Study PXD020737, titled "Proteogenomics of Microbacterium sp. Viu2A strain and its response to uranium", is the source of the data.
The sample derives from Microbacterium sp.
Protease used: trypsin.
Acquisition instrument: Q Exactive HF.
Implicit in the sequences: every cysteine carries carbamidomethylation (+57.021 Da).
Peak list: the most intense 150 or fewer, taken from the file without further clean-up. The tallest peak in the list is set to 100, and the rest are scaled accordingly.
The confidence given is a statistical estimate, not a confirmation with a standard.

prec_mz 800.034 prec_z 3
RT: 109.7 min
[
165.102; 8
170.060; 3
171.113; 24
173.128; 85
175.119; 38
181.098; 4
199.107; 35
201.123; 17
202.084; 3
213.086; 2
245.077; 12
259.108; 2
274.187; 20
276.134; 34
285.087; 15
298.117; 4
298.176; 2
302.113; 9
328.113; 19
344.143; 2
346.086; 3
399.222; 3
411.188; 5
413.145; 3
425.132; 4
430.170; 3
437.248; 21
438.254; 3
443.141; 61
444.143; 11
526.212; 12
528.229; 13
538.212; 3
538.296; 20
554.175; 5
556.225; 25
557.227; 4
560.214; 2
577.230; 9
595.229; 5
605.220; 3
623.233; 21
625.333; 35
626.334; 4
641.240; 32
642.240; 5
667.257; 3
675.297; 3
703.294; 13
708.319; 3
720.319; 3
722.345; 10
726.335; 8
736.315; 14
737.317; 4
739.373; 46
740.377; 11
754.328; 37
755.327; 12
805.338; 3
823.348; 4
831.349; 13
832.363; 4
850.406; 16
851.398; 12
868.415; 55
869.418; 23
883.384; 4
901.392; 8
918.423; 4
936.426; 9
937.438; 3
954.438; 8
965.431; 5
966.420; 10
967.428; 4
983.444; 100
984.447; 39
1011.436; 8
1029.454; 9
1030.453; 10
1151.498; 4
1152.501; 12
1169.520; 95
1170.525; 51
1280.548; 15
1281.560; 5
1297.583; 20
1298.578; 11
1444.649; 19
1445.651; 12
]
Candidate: SLPTPDDDIFQWDENSTYVR
Certainty: 99%
Runners-up: nothing close
Elemental formula: C106H152N26O38
Calculated monoisotopic mass: 2397.0761 Da
Share of listed intensity explained: 81%
Backbone bonds with an ion: 15 of 19
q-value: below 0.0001
Order not fixed by the main ion series: S1-L2, P5-D7, D8-I9
Matched peaks: y8 (983.444), y9 (1169.520), a2 (173.128), int PDDD (443.141), y7 (868.415), y9 13C (1170.525), y6 (739.373), y8 13C (984.447), y1 (175.119), y5 (625.333), int PT (199.107), int FQ (276.134), int PTPDDD (641.240), int PDDDI (556.225), int PT-CO (171.113), y7 13C (869.418), y3 (437.248), y4 (538.296), y2 (274.187), y10 (1297.583), int PDD (328.113), y11 (1444.649), b2 (201.123), y7-H2O (850.406), y10-NH3 (1280.548), int PDDDIF (703.294), y11 13C (1445.651), int PTPDD (526.212), y9-NH3 (1152.501), int DE (245.077), int PDDD 13C (444.143), y10 13C (1298.578), y6 13C (740.377), y6-NH3 (722.345), y8-NH3 (966.420), int WD (302.113), b9-H2O (936.426), b9 (954.438), b7 (726.335), y10-NH3 13C (1281.560), int PTPD (411.188), y8-H2O (965.431), int PTPDDD 13C (642.240), y5 13C (626.334), b8-H2O (823.348), int PT-H2O (181.098), int PDDDI 13C (557.227), y8-NH3 13C (967.428), y3 13C (438.254), b4 (399.222), b7-H2O (708.319), int DDD (346.086), int QWD (430.170), int PD (213.086), int DDI (344.143), b3 (298.176)